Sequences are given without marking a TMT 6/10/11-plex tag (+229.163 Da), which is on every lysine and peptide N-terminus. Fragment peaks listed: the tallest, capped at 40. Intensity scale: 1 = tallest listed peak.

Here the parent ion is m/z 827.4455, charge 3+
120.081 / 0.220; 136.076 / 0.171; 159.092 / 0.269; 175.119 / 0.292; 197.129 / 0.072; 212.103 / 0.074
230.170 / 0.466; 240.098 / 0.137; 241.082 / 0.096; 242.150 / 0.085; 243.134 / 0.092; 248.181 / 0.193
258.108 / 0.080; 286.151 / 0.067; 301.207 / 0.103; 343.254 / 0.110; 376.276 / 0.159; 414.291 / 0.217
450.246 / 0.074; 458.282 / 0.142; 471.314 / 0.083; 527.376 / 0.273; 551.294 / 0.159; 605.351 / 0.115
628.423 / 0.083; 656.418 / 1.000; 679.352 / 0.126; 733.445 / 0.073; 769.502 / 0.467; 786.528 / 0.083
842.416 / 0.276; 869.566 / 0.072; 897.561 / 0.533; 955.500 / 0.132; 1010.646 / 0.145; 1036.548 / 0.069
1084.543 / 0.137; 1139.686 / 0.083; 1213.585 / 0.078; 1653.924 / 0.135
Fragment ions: 175.119 y1 +R; 450.246 y3 +FQ; 551.294 y4 +T; 679.352 y5 +Q; 842.416 y6 +Y; 955.500 y7 +L; 1084.543 y8 +E; 1213.585 y9 +E; 301.207 b1 +A; 414.291 b2 +L; 527.376 b3 +L; 656.418 b4 +E; 769.502 b5 +L; 897.561 b6 +Q; 1010.646 b7 +L; 1139.686 b8 +E; 286.151 y2-NH3; 628.423 a4; 869.566 a6; 240.098 int. EQ-H2O; 242.150 int. LQ; 243.134 int. LE; 258.108 int. EQ; 120.081 immonium F; 136.076 immonium Y; 230.170 whole tag
Peptide: ALLELQLEQEELYQTFQR, almost certain, 99%
Modified residues: only the fixed ones; Formula: C109[13C]4H179N26[15N]O35; Calculated monoisotopic mass: 2479.3161 Da; Intensity explained: 77%; Bonds covered: 16 of 17; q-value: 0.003

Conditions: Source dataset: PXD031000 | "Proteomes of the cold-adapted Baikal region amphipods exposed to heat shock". The study compares the proteome response to acute heat shock in three amphipod species, two cold-adapted endemics and one widespread Holarctic species. Animals acclimated at 6 °C were exposed to 24.6 °C or kept at 6 °C for 24 h, with additional pre-exposure controls and a pooled reference, multiplexed by TMT 10-plex labelling. Sample conditions: organism: Eulimnogammarus verrucosus; material: whole body; mixed conditions: heat shock (24.6 °C, 24 h), control 6 °C before and after exposition, pooled reference. Digestion: trypsin. Instrument = Q Exactive. Multiply charged fragments may be listed at their singly charged m/z, since the data were charge-deconvoluted.